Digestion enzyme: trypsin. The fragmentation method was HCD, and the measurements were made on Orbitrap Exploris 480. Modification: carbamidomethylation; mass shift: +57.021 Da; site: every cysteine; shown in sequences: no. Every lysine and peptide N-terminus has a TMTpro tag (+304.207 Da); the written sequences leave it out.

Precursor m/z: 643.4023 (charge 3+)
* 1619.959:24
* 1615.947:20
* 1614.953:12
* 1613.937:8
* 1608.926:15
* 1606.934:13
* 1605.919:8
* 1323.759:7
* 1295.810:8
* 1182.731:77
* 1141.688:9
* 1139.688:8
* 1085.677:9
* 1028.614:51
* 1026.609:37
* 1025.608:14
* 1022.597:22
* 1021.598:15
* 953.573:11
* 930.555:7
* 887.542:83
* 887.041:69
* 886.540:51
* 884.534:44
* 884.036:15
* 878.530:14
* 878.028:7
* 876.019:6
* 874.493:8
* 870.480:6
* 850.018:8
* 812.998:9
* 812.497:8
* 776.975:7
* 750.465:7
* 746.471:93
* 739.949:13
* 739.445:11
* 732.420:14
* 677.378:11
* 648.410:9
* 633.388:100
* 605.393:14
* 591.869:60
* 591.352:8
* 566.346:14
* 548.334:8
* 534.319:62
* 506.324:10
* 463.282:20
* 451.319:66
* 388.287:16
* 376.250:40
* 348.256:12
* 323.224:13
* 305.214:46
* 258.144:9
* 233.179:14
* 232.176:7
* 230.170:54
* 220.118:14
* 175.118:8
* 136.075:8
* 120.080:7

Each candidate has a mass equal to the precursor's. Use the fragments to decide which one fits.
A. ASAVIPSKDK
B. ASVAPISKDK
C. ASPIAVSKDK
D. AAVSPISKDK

ASAVIPSKDK, listed as A. Counting the matched b and y ions gives 15 for A, 11 for B, 8 for C and 10 for D.

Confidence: 99%
Peak assignments: int SAV 258.144; whole tag 305.214; a1 348.256; b1 376.250; y1 451.319; b2 463.282; a3 506.324; b3 534.319; y2-H2O 548.334; y2 566.346; y5++ 591.869; a4 605.393; b4 633.388; y6++ 648.410; int PSKD 732.420; b9++ 739.445; b9++ M+1 739.949; b5 746.471; y9++ 776.975; b7 930.555; y4 1085.677; y5 1182.731; y6 1295.810